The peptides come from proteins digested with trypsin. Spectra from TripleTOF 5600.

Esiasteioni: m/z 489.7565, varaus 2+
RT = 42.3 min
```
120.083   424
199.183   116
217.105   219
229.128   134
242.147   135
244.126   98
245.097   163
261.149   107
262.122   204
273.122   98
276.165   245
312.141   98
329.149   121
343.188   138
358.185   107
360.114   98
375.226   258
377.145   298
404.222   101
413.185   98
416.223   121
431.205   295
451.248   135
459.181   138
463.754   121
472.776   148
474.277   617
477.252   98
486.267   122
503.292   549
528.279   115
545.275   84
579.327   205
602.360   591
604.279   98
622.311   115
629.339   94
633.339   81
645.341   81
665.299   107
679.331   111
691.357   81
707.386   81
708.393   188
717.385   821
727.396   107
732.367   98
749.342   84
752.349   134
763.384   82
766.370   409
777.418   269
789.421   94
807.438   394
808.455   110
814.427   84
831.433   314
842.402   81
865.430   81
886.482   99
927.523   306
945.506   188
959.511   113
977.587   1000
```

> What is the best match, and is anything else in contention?
FNDVQVTR - 99%

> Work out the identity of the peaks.
276.165 = y2, 503.292 = y4, 602.360 = y5, 717.385 = y6, 831.433 = y7, 416.223 = y7²⁺, 262.122 = b2, 377.145 = b3, 604.279 = b5, 486.267 = y4-NH3, 360.114 = b3-NH3, 459.181 = b4-NH3, 120.083 = immonium F

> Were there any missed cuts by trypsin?
Count: 0.